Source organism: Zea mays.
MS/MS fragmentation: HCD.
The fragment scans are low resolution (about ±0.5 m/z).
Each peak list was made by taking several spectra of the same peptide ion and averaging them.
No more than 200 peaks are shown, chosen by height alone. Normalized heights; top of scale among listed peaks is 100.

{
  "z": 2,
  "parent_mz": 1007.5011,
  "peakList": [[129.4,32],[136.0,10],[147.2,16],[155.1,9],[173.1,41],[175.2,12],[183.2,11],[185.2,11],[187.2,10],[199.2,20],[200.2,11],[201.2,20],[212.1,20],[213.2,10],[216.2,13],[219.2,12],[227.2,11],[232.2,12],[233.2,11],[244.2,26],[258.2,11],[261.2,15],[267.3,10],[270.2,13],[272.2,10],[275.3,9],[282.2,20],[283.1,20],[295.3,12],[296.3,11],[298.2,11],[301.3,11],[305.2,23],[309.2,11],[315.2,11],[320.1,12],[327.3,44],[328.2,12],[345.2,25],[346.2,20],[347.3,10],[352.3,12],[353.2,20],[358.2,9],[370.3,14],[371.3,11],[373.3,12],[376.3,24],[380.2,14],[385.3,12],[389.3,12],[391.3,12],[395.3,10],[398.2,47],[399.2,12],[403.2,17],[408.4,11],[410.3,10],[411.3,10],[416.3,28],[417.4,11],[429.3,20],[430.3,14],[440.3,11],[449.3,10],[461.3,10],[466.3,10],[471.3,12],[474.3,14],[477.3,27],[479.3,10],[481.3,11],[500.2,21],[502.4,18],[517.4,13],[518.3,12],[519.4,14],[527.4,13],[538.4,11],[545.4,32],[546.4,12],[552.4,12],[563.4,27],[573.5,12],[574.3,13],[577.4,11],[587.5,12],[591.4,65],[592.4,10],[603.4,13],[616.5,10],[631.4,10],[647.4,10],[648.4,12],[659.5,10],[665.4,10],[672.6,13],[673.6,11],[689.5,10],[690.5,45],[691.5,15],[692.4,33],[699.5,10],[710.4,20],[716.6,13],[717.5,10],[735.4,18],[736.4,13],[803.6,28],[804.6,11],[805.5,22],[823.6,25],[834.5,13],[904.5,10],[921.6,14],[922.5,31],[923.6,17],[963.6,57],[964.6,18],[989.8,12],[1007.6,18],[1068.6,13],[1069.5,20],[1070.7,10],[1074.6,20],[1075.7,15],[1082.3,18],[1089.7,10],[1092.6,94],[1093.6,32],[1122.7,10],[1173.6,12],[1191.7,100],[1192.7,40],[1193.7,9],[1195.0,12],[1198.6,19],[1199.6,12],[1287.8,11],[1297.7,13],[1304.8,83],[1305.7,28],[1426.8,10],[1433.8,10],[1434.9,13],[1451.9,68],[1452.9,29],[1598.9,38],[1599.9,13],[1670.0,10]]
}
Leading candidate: DGATAFFLVEC(cam)IVNTASAK
Confidence in the match: 0.99
Theoretical neutral mass: 2012.9877 Da | Bonds covered: 16 of 18 | Order taken from the database: D1-G2, S17-A18
Ions assigned:
y(11)	1191.7
y(10)	1092.6
y(12)	1304.8
y(13)	1451.9
y(6)	591.4
y(9)	963.6
b(5)-H2O	398.2
y(7)	690.5
b(4)-H2O	327.3
b(2)	173.1
y(11) 13C	1192.7
y(14)	1598.9
b(7)-H2O	692.4
y(10) 13C	1093.6
b(6)-H2O	545.4
b(9)	922.5
y(13) 13C	1452.9
y(12) 13C	1305.7
b(5)	416.3
y(8)	803.6
b(6)	563.4
y(5)	477.3
b(3)	244.2
b(4)	345.2
b(8)	823.6
y(4)	376.3
y(3)	305.2
b(8)-H2O	805.5
b(7)	710.4
y(10)-H2O	1074.6
y(9) 13C	964.6
b(9) 13C	923.6
y(1)	147.2
y(10)-H2O 13C	1075.7
y(7) 13C	691.5
y(17)^2	921.6
y(13)-NH3	1434.9
y(14) 13C	1599.9
a(3)	216.2
y(6)-NH3	574.3
b(6)-H2O 13C	546.4
b(5)-H2O 13C	399.2
b(5) 13C	417.4
y(8) 13C	804.6
y(13)-H2O	1433.8
y(15)	1670.0
y(6) 13C	592.4
b(2)-H2O	155.1